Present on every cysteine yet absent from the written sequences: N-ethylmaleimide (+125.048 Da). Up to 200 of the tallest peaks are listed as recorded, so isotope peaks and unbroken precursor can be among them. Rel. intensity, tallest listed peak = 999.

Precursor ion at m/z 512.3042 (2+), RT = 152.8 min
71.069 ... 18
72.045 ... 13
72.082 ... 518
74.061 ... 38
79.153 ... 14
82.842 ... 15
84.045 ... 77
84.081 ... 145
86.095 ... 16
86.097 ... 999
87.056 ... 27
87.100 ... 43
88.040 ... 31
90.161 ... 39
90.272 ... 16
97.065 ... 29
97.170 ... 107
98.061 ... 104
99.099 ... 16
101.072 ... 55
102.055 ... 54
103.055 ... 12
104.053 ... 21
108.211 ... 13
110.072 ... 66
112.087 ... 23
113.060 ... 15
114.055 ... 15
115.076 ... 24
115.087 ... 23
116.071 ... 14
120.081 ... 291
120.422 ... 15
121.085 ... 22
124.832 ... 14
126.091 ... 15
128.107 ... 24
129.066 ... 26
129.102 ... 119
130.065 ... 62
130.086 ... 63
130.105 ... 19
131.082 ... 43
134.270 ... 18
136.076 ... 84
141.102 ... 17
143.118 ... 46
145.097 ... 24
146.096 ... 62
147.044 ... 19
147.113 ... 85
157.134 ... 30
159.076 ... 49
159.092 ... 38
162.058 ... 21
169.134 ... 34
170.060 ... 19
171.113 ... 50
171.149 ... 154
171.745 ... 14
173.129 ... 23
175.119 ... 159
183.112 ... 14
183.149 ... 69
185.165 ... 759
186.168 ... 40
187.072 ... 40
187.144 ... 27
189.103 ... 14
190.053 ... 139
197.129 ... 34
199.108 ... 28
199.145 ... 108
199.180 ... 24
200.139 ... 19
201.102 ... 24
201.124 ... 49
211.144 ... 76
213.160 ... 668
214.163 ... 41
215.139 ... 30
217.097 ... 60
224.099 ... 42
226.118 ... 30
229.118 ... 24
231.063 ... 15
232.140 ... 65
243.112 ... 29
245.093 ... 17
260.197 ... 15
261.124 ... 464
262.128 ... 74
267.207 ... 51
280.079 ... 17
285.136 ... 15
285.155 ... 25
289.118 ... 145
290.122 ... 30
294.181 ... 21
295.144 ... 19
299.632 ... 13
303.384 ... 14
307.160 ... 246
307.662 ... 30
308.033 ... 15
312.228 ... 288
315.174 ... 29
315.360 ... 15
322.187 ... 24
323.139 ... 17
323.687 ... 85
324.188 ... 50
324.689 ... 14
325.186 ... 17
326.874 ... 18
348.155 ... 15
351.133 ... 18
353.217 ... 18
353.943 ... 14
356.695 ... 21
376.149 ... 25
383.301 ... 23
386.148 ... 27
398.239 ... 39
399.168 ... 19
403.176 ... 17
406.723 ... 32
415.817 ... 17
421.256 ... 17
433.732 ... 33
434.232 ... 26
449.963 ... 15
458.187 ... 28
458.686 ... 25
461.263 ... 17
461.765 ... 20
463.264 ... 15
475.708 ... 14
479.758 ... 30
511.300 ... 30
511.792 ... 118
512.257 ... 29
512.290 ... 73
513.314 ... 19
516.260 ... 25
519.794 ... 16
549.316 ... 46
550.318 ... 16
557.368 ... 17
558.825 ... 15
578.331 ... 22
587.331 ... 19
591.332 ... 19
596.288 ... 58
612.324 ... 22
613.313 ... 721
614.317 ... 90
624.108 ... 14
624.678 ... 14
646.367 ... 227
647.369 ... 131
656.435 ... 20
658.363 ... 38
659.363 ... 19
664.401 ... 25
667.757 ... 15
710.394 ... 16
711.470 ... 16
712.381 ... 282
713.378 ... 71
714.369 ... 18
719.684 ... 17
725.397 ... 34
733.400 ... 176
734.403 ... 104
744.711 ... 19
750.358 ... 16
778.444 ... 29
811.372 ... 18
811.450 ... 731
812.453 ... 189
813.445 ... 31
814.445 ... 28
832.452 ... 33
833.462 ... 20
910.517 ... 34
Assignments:
m/z 175.12: y1 +R
m/z 403.18: y2 +C
m/z 516.26: y3 +I
m/z 613.31: y4 +P
m/z 307.16: y4++
m/z 712.38: y5 +V
m/z 356.70: y5++
m/z 811.45: y6 +V
m/z 910.52: y7 +V
m/z 213.16: b2 +LV
m/z 312.23: b3 +V
m/z 386.15: y2-NH3
m/z 596.29: y4-NH3
m/z 185.17: a2
m/z 169.13: int VP-CO
m/z 171.15: int VV-CO
m/z 183.15: int PI-CO
m/z 197.13: int VP
m/z 199.15: int VV
m/z 211.14: int PI
m/z 72.08: Imm-V
m/z 86.10: Imm-L/I
m/z 112.09: Imm-R-NH3
m/z 87.10: Imm-L/I iso1
m/z 186.17: a2 iso1
m/z 214.16: b2 iso1
m/z 307.66: y4++ iso1
m/z 614.32: y4 iso1
m/z 812.45: y6 iso1
Rank 1: LVVVPICR (confidence 0.99)
Modifications: only the fixed ones
Calculated mass: 1022.5947 Da
Error: -0.8 ppm
Matched intensity: 51%
Bonds covered: 7 of 7
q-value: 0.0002
Protein: Dual E2 ubiquitin-conjugating enzyme/E3 ubiquitin-protein ligase BIRC6 (Bruce, A0A0B4KG50)
Location: 3082-3089

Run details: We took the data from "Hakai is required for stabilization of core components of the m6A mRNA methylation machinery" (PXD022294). Sample organism: Drosophila melanogaster. Conditions of this sample: strain: S2R+; material: cells; genotype: control knockdown (lacZ dsRNA). Digestion enzyme: trypsin. Instrument: Q Exactive Plus, HCD.